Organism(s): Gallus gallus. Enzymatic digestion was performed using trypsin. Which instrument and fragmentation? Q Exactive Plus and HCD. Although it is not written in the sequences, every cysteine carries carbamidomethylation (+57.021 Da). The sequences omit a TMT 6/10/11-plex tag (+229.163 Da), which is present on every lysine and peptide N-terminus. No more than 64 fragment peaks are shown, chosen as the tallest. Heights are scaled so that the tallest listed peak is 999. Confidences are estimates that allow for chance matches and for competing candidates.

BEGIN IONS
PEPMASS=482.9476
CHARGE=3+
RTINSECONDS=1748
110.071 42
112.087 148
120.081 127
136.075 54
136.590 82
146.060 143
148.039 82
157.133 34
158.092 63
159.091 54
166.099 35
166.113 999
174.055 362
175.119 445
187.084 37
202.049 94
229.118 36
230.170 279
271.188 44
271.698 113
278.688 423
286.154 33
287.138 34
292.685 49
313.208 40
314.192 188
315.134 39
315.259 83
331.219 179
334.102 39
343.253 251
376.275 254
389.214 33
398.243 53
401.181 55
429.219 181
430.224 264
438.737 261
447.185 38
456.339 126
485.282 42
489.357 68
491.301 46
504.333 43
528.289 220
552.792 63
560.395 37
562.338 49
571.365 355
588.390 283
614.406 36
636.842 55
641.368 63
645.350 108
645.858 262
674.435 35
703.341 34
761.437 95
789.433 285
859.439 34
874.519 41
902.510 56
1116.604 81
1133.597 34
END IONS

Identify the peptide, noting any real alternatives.
LLDW(diox)LVDRR
Estimated confidence: 0.90

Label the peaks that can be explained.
{"Imm-R-17": 112.087, "y1-17": 158.092, "Imm-W": 159.091, "y2(2+)": 166.113, "y1": 175.119, "internal-LD": 229.118, "whole tag": 230.170, "y2-18": 313.208, "y2-17": 314.192, "a1": 315.259, "y2": 331.219, "internal-DW(diox)": 334.102, "b1": 343.253, "y3-17": 429.219, "y6-17(2+)": 430.224, "y6(2+)": 438.737, "internal-LDW(diox)": 447.185, "b2": 456.339, "y4-17": 528.289, "y8(2+)": 552.792, "b3": 571.365, "y5-17": 641.368, "a4": 761.437, "b4": 789.433, "y6-17": 859.439, "a5": 874.519, "b5": 902.510, "b7": 1116.604}